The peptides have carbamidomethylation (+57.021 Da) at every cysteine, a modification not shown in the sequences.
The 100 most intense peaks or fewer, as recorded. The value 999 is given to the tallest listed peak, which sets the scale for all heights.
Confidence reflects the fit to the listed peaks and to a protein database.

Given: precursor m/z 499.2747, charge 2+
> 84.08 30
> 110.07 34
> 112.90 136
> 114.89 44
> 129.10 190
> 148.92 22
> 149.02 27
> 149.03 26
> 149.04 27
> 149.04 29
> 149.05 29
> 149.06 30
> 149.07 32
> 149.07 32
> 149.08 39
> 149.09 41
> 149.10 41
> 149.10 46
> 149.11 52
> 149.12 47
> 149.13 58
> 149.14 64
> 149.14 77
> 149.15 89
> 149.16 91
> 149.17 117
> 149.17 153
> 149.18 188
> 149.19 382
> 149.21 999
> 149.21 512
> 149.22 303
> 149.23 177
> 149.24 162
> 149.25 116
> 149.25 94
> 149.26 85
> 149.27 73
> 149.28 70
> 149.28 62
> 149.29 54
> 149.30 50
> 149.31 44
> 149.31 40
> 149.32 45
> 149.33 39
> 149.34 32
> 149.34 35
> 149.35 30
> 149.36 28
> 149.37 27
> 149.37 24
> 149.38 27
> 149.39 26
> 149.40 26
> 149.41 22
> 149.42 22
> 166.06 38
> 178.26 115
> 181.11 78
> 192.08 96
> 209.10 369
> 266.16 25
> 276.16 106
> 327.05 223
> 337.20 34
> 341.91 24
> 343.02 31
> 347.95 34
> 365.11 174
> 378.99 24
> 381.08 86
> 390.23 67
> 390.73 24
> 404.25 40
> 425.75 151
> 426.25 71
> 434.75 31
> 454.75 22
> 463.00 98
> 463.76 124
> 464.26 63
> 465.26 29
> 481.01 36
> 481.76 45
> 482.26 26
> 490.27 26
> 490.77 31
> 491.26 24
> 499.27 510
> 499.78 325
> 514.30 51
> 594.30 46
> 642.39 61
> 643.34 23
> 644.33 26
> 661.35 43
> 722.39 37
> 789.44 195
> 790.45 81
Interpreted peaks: 276.16 -> y2+, 404.25 -> y3+, 661.35 -> y5+, 789.44 -> y6+, 463.76 -> y7++, 209.10 -> b2+, 337.20 -> b3+, 465.26 -> b4+, 594.30 -> b5+, 722.39 -> b6+, 425.75 -> b7++, 643.34 -> y5-H2O+, 644.33 -> y5-NH3+, 454.75 -> y7-H2O++, 181.11 -> a2+, 490.27 -> prec-H2O++, 490.77 -> prec-NH3++, 499.27 -> prec++, 84.08 -> K-NH3 immonium, 110.07 -> H immonium, 426.25 -> b7++ M+1, 464.26 -> y7++ M+1, 499.78 -> prec++ M+1, 790.45 -> y6+ M+1
Putative peptide: AHKQEKKE [high]
Mods: none
Theoretical neutral mass: 996.5352 Da
Precursor mass error: -0.4 ppm
Matched intensity: 27%
Bonds covered: 7 of 7
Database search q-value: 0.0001
Taxon: Homo sapiens

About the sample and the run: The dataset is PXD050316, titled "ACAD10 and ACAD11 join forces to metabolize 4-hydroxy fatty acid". The sample under study is from Homo sapiens. Experimental condition: material: cell lysate affinity pull-down; extract: anti-HA pull-down. Peptides were generated by digestion with Glu-C. Measured on Orbitrap Fusion Lumos (HCD).